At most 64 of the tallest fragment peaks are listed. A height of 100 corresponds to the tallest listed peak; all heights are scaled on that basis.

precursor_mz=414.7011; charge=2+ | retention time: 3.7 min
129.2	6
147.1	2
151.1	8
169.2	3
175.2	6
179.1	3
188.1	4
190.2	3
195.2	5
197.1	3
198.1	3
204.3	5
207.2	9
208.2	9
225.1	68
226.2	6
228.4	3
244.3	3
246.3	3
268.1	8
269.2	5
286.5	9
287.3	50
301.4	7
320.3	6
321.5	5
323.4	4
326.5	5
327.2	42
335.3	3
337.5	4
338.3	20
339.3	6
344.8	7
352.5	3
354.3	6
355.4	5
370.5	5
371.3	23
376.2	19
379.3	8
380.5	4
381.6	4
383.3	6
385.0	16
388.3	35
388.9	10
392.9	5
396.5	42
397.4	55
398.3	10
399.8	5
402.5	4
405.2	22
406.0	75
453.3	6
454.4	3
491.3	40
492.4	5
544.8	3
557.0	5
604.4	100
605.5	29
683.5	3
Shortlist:
- SHLDSNR, 98%
Mods: none; Calculated monoisotopic mass: 827.3886 Da; Intensity explained: 47%; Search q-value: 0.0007; Measured neutral mass: 827.388 Da
Peak labels:
- y1 +R, 175.2
- y3 +SN, 376.2
- y4 +D, 491.3
- y5 +L, 604.4
- y6++ +H, 371.3
- b2 +SH, 225.1
- b3 +L, 338.3
- b4 +D, 453.3
- b2-H2O, 207.2
- b2-NH3, 208.2
- b3-H2O, 320.3
- parent-H2O++, 406.0
- y4 iso1, 492.4
- y5 iso1, 605.5

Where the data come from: This one is from Magallana gigas. The sample: material: gill mitochondria. The enzyme used for digestion was trypsin. Fragmentation by CID. Expect fragment mass errors of up to 0.5 m/z.